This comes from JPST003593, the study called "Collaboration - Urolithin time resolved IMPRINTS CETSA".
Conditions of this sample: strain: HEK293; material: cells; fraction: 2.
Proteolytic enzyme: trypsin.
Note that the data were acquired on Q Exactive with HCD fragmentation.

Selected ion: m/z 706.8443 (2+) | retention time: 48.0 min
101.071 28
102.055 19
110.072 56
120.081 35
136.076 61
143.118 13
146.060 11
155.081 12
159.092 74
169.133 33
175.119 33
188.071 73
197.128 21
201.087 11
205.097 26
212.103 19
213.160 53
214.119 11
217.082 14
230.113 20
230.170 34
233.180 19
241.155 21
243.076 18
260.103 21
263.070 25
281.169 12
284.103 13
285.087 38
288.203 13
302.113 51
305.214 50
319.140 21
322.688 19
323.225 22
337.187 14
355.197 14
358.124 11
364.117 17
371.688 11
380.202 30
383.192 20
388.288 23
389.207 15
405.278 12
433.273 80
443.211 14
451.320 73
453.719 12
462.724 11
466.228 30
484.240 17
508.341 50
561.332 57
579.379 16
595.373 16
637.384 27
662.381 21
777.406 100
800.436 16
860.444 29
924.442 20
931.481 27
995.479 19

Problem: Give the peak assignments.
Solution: 205.097 is y1 +W, 319.140 is y2 +N, 433.273 is b1 +[TMTpro]-Q, 561.332 is b2 +Q, 662.381 is b3 +T, 777.406 is b4 +D, 924.442 is b5 +M[Oxidation], 995.479 is b6 +A, 302.113 is y2-NH3, 860.444 is b5-CH4SO, 931.481 is b6-CH4SO, 405.278 is a1, 364.117 is int TDM[Oxidation], 101.071 is imm(Q), 159.092 is imm(W), 305.214 is whole tag

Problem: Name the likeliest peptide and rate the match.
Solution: [TMTpro]-QQTDM[Oxidation]AVNW
Reliability: firm, 99%
Other possibilities: -